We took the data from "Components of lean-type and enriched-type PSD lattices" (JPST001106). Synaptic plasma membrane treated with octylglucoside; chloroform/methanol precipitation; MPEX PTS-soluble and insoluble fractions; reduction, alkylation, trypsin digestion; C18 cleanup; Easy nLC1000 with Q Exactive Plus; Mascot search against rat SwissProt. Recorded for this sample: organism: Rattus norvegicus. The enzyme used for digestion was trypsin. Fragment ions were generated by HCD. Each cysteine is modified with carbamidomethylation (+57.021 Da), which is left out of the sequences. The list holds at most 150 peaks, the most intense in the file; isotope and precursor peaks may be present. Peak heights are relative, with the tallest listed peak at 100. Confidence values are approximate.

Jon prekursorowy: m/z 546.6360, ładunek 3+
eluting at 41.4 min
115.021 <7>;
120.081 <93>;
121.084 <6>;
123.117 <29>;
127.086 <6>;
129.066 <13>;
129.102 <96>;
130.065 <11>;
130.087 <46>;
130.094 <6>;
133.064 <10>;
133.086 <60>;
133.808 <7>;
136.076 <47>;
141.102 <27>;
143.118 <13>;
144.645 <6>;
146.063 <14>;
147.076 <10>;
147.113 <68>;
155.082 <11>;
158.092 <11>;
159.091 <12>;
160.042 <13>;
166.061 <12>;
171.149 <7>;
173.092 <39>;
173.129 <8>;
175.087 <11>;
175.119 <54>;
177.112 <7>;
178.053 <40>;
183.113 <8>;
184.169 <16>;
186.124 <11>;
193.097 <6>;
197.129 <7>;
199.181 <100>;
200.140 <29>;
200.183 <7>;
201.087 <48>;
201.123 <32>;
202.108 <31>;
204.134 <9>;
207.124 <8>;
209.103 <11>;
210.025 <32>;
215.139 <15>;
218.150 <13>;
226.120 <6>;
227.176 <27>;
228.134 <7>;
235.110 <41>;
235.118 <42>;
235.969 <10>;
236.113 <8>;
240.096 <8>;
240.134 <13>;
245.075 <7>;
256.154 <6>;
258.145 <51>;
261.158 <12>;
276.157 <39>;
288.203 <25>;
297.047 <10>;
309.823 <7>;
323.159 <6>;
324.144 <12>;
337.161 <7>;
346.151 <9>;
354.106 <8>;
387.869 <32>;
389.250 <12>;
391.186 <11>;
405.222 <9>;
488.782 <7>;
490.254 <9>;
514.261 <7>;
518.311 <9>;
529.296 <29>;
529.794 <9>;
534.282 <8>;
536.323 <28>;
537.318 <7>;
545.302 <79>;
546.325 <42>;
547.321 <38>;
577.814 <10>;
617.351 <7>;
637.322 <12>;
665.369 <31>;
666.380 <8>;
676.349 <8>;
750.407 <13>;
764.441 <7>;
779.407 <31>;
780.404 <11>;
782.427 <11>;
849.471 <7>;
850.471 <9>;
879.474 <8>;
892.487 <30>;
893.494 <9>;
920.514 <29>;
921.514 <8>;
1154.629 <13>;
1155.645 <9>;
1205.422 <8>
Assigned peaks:
- 120.081: immonium F
- 121.084: immonium F iso1
- 129.102: y1-H2O
- 130.087: y1-NH3
- 147.113: y1
- 199.181: a2
- 200.183: a2 iso1
- 227.176: b2
- 258.145: y2-H2O
- 276.157: y2
- 391.186: y3
- 490.254: y4
- 518.311: internal-PHAVL
- 529.296: y9 2+
- 529.794: y9 2+ iso1
- 577.814: y10 2+
- 637.322: y5
- 750.407: y6
- 849.471: y7
- 920.514: y8
- 921.514: y8 iso1
- 1154.629: y10
Assignment: ILEQPHAVLFVDEK - 99%
Mods: none | Molecular formula: C76H120N18O22 | Error: +2.3 ppm | Cleavages seen: 11 of 13 | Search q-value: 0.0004 | Precursor neutral mass: 1636.886 Da